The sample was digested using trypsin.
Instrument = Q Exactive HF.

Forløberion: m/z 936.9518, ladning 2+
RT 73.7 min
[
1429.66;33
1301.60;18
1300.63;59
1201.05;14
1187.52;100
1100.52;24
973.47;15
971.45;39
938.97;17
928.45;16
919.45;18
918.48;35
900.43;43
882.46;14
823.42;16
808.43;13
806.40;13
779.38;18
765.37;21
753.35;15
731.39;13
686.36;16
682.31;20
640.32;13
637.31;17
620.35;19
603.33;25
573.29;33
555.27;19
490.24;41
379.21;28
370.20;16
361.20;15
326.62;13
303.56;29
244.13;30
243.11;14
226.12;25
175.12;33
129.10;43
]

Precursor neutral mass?
(m/z − 1.00728) × 2 = 1871.889 Da.

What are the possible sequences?
- SLDKEISEAFASTGFDR (0.99)

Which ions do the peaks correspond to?
1187.52 [y11] | 1300.63 [y12] | 900.43 [y8] | 971.45 [y9] | 1429.66 [y13] | 573.29 [b5] | 175.12 [y1] | 244.13 [internal-DK] | 1100.52 [y10] | 682.31 [y6] | 555.27 [b5-H2O] | 779.38 [y14²⁺] | 928.45 [parent-NH3²⁺] | 686.36 [b6] | 753.35 [y7] | 973.47 [b9]